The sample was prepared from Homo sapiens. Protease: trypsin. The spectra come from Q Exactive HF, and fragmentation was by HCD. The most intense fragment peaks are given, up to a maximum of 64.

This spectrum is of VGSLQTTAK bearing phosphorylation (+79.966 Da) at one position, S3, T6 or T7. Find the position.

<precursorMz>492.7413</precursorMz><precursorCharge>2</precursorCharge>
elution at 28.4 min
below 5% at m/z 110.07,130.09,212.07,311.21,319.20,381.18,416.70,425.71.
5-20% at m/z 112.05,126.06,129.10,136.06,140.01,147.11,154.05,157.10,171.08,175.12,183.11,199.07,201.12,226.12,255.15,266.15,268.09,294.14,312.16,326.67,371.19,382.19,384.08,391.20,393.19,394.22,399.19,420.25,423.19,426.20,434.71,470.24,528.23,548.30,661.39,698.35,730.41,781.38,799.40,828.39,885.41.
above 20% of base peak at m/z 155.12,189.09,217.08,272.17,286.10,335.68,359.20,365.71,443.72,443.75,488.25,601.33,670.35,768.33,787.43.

The modified residue is S3: VGS(+79.97)LQTTAK. For y4 at 420.25, y5 at 548.30 and y6 at 661.39, S3 gives a match and placement on T6 gives none. Localization to S3 is in line with y4 at 420.25, y5 at 548.30 and y6 at 661.39; localization to T7 is not.

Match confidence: 99%
Peak identities:
129.10 → a2
130.09 → y1-NH3
147.11 → y1
157.10 → b2
201.12 → y2-NH3
226.12 → b3-H3PO4
319.20 → y3
365.71 → y7-H3PO4^2
394.22 → y8-H3PO4^2
420.25 → y4
443.75 → p-H3PO4^2
548.30 → y5
661.39 → y6
730.41 → y7-H3PO4
787.43 → y8-H3PO4
828.39 → y7
885.41 → y8